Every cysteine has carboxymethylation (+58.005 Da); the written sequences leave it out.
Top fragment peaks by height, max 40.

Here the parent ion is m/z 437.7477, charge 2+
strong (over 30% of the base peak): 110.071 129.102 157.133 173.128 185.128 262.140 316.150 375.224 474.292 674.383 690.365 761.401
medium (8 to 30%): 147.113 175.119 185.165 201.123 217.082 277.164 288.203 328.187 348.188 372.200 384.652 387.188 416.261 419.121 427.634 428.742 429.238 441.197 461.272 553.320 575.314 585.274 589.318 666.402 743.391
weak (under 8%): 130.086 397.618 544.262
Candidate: LATDVLDK [confident]
PTMs: none
Backbone bonds with an ion: 7 of 7
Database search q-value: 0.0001
Residues the ladder does not order: none
Peaks accounted for:
y1-H2O+: 129.10
y1-NH3+: 130.09
y1+: 147.11
a2+: 157.13
b2+: 185.13
int. TD: 217.08
y2+: 262.14
int. TDV: 316.15
int. DVL: 328.19
y7-H2O++: 372.20
y3+: 375.22
int. ATDV: 387.19
p-H2O++: 428.74
p-NH3++: 429.24
y4+: 474.29
y5+: 589.32
y6+: 690.37
y7-H2O+: 743.39
y7+: 761.40

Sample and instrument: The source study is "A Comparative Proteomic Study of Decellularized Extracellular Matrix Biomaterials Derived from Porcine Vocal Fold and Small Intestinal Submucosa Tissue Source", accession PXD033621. Organism(s): Sus scrofa. Sample details: material: vocal fold; treatment: decellularized. The sample was digested using trypsin. Mass spectrometer used: Orbitrap Fusion.